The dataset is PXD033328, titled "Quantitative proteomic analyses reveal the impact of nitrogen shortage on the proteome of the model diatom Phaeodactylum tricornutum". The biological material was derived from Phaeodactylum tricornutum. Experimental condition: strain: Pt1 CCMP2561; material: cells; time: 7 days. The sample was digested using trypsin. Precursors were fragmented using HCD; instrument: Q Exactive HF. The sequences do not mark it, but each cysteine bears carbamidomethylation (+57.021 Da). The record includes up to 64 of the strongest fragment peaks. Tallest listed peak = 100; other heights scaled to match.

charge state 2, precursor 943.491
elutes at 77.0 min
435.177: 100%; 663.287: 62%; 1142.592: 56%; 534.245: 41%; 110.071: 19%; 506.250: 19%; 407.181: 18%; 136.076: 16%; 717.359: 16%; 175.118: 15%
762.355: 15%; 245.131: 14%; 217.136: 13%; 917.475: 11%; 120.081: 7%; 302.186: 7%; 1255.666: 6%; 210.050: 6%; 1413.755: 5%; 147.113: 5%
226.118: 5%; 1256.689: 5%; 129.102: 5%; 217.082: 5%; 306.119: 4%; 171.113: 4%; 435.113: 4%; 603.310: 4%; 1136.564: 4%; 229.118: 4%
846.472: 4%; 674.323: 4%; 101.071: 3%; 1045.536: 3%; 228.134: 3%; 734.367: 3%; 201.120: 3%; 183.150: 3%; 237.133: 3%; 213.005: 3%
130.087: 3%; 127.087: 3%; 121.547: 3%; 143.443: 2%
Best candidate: MLLDGTLPQSIGGGVGQSR
Probability correct: 99%
Modified residues: none | Calculated monoisotopic mass: 1884.9727 Da | Intensity explained: 28% | Cleavages seen: 9 of 18 | Observed mass: 1884.967 Da | Residues the ladder does not order: M1-L2, L3-D4, G5-T6, S10-I11, G14-S18
What each peak is: 101.07 is imm(Q); 175.12 is y1; 217.14 is a2; 228.13 is internal IGG; 245.13 is b2; 603.31 is y6; 717.36 is y8; 917.48 is y10; 1045.54 is y11; 1142.59 is y12; 1255.67 is y13; 1413.76 is y15